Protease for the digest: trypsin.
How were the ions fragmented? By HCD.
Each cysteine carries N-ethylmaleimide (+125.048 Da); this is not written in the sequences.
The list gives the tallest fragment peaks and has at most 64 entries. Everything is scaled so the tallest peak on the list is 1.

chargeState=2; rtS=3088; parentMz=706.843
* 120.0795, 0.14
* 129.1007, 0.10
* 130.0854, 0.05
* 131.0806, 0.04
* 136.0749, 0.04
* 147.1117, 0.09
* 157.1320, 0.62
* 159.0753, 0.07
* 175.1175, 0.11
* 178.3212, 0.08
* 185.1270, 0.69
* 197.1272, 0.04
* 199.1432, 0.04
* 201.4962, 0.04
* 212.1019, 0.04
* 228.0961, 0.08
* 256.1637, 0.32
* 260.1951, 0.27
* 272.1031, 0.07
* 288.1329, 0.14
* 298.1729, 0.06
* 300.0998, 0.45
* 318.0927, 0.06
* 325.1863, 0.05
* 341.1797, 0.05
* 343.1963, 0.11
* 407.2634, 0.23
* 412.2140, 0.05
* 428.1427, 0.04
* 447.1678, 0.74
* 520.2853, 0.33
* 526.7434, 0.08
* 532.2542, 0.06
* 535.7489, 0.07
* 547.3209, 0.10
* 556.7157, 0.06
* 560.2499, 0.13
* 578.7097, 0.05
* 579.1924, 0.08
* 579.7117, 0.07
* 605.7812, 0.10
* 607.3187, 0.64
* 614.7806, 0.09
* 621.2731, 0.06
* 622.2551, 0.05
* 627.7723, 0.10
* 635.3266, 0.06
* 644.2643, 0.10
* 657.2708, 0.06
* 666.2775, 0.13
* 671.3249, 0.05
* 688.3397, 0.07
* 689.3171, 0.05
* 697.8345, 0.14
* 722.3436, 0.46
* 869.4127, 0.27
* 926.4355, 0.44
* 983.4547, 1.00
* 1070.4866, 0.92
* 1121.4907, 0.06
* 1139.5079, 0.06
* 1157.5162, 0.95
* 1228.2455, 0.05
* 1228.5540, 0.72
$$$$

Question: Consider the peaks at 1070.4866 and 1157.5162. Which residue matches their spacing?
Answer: Spacing 87.0296 -> serine (S), residue mass 87.0320.

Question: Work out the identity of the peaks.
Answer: 983.4547 [y9], 1157.5162 [y11], 1070.4866 [y10], 1228.5540 [y12], 185.1270 [b2], 607.3187 [y5], 157.1320 [a2], 722.3436 [y6], 926.4355 [y8], 520.2853 [y4], 256.1637 [b3], 869.4127 [y7], 120.0795 [imm(F)], 697.8345 [parent-H2O++], 343.1963 [b4], 175.1175 [y1], 605.7812 [y12-H2O++], 614.7806 [y12++], 526.7434 [y10-H2O++], 159.0753 [internal AS], 535.7489 [y10++], 1139.5079 [y11-H2O], 325.1863 [b4-H2O], 412.2140 [b5-H2O], 671.3249 [y13++], 131.0806 [internal AS-CO]

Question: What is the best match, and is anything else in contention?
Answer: ALASSGGFDSPTFR (confidence 0.99)